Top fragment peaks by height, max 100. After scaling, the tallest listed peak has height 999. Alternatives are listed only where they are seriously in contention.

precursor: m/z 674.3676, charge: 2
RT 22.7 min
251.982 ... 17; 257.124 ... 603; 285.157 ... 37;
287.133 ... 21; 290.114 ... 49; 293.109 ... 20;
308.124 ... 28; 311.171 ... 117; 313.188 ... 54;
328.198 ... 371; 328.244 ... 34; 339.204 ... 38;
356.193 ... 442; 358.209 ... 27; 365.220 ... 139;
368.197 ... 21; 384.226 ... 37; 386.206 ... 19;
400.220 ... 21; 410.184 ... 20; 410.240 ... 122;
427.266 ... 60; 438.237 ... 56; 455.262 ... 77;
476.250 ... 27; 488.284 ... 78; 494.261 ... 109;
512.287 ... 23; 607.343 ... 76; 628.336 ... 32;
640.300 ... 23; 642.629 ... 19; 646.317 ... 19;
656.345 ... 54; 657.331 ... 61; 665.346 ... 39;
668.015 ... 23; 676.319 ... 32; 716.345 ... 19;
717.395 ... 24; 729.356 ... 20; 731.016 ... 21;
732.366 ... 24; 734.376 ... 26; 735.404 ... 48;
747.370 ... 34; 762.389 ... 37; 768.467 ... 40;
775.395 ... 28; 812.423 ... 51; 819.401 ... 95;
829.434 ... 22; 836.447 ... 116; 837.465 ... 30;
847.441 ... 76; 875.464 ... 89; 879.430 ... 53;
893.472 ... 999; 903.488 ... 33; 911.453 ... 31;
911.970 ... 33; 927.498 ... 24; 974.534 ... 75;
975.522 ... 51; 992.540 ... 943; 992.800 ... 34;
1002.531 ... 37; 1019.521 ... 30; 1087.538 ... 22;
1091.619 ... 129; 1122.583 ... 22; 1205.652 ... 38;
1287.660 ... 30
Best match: AANVVGTQIEFAK - 99%
Modified residues: none; Precursor mass error: +0.9 ppm; Bonds covered: 9 of 12; Measured neutral mass: 1346.721 Da; Order not shown by the fragments: F11-K13
Labelled peaks:
m/z 893.472: y8
m/z 992.540: y9
m/z 257.124: b3
m/z 356.193: b4
m/z 328.198: a4
m/z 365.220: y3
m/z 1091.619: y10
m/z 836.447: y7
m/z 494.261: y4
m/z 875.464: y8-H2O
m/z 455.262: b5
m/z 607.343: y5
m/z 974.534: y9-H2O
m/z 427.266: a5
m/z 438.237: b5-NH3
m/z 313.188: internal NVV
m/z 975.522: y9-NH3
m/z 735.404: y6
m/z 1205.652: y11
m/z 285.157: internal ANV
m/z 384.226: internal ANVV
m/z 476.250: y4-H2O
m/z 717.395: y6-H2O
m/z 512.287: b6
m/z 400.220: internal GTQI
m/z 287.133: internal GTQ
m/z 386.206: internal VGTQ

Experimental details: The sample was digested using trypsin. Run on Orbitrap Exploris 480, fragmented with HCD.